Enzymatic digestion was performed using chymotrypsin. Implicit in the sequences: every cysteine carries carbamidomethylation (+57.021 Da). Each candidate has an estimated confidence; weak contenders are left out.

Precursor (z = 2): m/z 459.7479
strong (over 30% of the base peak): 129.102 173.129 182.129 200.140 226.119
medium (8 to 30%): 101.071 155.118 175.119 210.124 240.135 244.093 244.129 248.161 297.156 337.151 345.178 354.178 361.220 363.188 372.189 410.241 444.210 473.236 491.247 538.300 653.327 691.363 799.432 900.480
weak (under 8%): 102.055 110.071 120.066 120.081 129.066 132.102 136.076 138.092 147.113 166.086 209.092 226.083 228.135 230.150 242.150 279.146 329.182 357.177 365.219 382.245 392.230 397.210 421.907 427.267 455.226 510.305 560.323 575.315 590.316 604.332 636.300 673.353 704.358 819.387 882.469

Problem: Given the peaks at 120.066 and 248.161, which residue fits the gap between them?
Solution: The two peaks differ by 128.095; this matches lysine (K), residue mass 128.095.

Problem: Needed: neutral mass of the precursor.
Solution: That works out to 917.481 Da: (m/z − 1.00728) × 2.

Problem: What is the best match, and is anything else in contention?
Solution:
1. QVSLQDKT (99%)

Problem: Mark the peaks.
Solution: a1 = 101.07, y1-18 = 102.06, y1 = 120.07, a2 = 200.14, b2-18 = 210.12, b2 = 228.14, y2-18 = 230.15, y2 = 248.16, b3-18 = 297.16, internal SLQ = 329.18, y3-18 = 345.18, internal LQD = 357.18, y3 = 363.19, internal QDK = 372.19, b4-18 = 410.24, internal SLQD = 444.21, y4-18 = 473.24, y4 = 491.25, b5-18 = 538.30, y5 = 604.33, b6-18 = 653.33, y6-18 = 673.35, y6 = 691.36, b7 = 799.43

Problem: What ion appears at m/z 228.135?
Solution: Peak m/z 228.135 -> b2: the first 2 residues (QV), charge 1+.

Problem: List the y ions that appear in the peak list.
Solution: y1, y2, y3, y4, y5 and y6.

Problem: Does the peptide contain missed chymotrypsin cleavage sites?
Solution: Total missed: 1 (after L4).